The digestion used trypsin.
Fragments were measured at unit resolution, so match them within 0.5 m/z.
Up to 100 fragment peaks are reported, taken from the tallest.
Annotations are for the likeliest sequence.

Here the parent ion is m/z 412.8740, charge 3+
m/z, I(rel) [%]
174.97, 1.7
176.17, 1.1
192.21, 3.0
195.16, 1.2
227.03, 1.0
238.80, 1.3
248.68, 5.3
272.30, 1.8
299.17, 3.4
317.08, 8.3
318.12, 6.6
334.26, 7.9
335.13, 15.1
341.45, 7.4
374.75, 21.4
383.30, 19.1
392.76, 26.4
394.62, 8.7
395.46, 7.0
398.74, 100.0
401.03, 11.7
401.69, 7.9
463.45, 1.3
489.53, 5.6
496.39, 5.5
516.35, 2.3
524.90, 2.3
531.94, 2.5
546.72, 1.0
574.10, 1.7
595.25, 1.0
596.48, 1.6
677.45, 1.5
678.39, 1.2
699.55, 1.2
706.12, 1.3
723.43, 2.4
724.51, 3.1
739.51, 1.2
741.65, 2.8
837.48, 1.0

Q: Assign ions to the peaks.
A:
335.13 → b(6) 2+
398.74 → b(7) 2+ +E

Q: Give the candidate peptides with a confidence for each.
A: SSHNELEKHR 95%

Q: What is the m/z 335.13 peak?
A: m/z 335.13 is b(6) 2+: the first 6 residues (SSHNEL), charge 2+.

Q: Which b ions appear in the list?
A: b6 and b7.

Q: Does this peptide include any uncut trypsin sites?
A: 1 found, after K8.

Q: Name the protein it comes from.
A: Max dimerization protein 4 (MXD4, Q14582), residues 56 to 65.